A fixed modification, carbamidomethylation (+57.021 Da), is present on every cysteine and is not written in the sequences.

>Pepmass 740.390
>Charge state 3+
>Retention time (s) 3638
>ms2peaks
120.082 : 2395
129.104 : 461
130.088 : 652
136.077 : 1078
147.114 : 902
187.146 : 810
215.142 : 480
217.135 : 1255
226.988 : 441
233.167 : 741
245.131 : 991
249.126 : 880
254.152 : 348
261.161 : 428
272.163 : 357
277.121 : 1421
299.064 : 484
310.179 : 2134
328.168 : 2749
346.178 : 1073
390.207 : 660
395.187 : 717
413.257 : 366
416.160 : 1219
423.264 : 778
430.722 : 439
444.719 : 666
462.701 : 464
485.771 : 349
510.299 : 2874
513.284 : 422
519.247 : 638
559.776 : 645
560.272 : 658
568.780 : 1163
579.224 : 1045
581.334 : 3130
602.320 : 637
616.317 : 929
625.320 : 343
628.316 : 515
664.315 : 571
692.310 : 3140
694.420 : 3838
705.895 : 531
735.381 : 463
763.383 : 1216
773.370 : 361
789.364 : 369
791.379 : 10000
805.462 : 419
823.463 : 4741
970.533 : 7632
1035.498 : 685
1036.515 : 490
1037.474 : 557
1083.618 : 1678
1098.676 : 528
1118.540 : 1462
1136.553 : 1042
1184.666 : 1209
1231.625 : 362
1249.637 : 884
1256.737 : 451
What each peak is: 147.114 (y1); 310.179 (y2); 423.264 (y3); 510.299 (y4); 581.334 (y5); 694.420 (y6); 823.463 (y7); 970.533 (y8); 485.771 (y8++); 1083.618 (y9); 1184.666 (y10); 416.160 (b3); 579.224 (b4); 692.310 (b5); 791.379 (b6); 444.719 (b7++); 1035.498 (b8); 1136.553 (b9); 568.780 (b9++); 1249.637 (b10); 625.320 (b10++); 763.383 (b12++); 129.104 (y1-H2O); 130.088 (y1-NH3); 705.895 (y12-H2O++); 773.370 (b6-H2O); 1118.540 (b9-H2O); 559.776 (b9-H2O++); 1231.625 (b10-H2O); 616.317 (b10-H2O++); 664.315 (a5); 187.146 (internal TL-CO); 215.142 (internal TL); 217.135 (internal PF-CO); 233.167 (internal LF-CO); 245.131 (internal PF); 249.126 (internal FT); 254.152 (internal LAS-H2O); 261.161 (internal LF); 272.163 (internal LAS); 277.121 (internal FE); 328.168 (internal PFT-H2O); 346.178 (internal PFT); 390.207 (internal LFE); 513.284 (internal HYLV); 735.381 (internal PFTLFE); 120.082 (imm(F)); 136.077 (imm(Y)); 560.272 (b9-H2O++ isotope)
Peptide call: YDHYLVPFTLFELASLYK, 99%
Mods: none
Chemical formula: C110H155N21O28
Calculated mass: 2218.1350 Da
Backbone bonds with an ion: 15 of 17
Source protein: Tetratricopeptide repeat protein 39B (TTC39B, Q5VTQ0)
Position in protein: 620-637
Taxon: Homo sapiens
Neutral mass: 2218.148 Da
Residues whose order the peaks leave open: Y1-H3

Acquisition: The origin of the sample is Homo sapiens. Proteins were proteolysed with trypsin. Ion dissociation was performed by HCD.